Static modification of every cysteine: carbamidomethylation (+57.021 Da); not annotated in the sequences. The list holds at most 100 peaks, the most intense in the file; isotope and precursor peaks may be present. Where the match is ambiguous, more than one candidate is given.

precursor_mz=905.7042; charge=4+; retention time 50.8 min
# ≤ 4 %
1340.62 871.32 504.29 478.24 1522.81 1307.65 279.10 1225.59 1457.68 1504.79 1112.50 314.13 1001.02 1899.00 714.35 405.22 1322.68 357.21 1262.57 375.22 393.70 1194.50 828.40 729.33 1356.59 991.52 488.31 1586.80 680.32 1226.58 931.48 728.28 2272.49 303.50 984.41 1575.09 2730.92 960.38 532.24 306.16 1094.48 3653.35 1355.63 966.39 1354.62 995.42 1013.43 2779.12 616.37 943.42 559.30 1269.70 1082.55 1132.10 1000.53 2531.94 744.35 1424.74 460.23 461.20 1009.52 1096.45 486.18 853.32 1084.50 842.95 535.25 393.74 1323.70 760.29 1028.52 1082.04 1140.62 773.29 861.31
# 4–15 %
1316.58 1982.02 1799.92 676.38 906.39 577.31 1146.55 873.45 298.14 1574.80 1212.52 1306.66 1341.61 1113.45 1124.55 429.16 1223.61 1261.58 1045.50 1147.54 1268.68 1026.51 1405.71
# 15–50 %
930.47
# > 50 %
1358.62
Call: TAPAHVVPRPNQPGVYDVTYVPDTDGPCQIEVK (prob. 0.99)
Mods: only the fixed ones | Chemical formula: C160H247N43O51S | Calculated mass: 3618.7777 Da | Precursor mass error: +2.8 ppm | Matched intensity: 63% | Bonds covered: 19 of 32 | Order not shown by the fragments: T1-H5, P8-N11, P13-Y16, P27-C28, E31-K33
Fragment matches: 279.10 [internal YD]; 306.16 [internal PAH]; 314.13 [internal PDT]; 357.21 [y3-H2O]; 375.22 [y3]; 405.22 [internal PAHV]; 429.16 [internal PDTD]; 460.23 [b5-H2O]; 478.24 [b5]; 486.18 [internal PDTDG]; 488.31 [y4]; 504.29 [internal PAHVV]; 532.24 [internal PGVYD]; 559.30 [b6-H2O]; 577.31 [b6]; 616.37 [y5]; 676.38 [b7]; 842.95 [b16²⁺]; 873.45 [y7]; 930.47 [y8]; 931.48 [y8 M+1]; 991.52 [b19-H2O²⁺]; 1000.53 [b19²⁺]; 1045.50 [y9]; 1082.04 [b20²⁺]; 1082.55 [b20²⁺ M+1]; 1140.62 [b11]; 1146.55 [y10]; 1261.58 [y11]; 1262.57 [y11 M+1]; 1268.68 [b12]; 1340.62 [y12-H2O]; 1341.61 [y12-NH3]; 1358.62 [y12]; 1457.68 [y13]; 1504.79 [b15-NH3]; 1799.92 [b17]; 1899.00 [b18]; 1982.02 [b19-H2O]
Looks chimeric with: FASEHPGGETVLEQQAGDYGTEPFEDVGHSSDAR (4+), giving 535.25 [y5]; 729.33 [y7]; 828.40 [y8]; 943.42 [y9]; 1013.43 [b10]; 1112.50 [b11]; 1225.59 [b12]; 1316.58 [y12]

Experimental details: The analysed material came from Schistosoma mansoni. Conditions of this sample: material: esophageal fragment; time: adult, 45 days after mouse infection. Digestion: trypsin.